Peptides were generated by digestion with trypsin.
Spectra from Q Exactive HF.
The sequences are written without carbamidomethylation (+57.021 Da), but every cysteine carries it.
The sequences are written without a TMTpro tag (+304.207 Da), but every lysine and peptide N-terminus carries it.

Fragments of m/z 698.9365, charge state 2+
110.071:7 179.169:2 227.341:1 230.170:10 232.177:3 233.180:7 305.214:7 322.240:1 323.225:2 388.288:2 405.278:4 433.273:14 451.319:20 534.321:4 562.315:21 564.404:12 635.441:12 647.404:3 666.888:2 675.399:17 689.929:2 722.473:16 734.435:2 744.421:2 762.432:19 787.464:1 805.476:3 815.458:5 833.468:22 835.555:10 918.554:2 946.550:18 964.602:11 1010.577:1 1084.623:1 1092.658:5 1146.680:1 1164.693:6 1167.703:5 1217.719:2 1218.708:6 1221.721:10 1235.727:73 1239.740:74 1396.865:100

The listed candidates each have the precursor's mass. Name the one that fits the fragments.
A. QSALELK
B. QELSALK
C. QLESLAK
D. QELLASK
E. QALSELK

B, namely QELSALK.

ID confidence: high
Interpreted peaks:
ion	m/z
y1	451.319
y2	564.404
y3	635.441
y4	722.473
y5	835.555
y6	964.602
b1	433.273
b2	562.315
b3	675.399
b4	762.432
b5	833.468
b6	946.550
b4-H2O	744.421
b5-H2O	815.458
a1	405.278
a2	534.321
a3	647.404
a4	734.435
a5	805.476
a6	918.554
precursor-H2O^2	689.929
precursor	1396.865
cleaved tag	305.214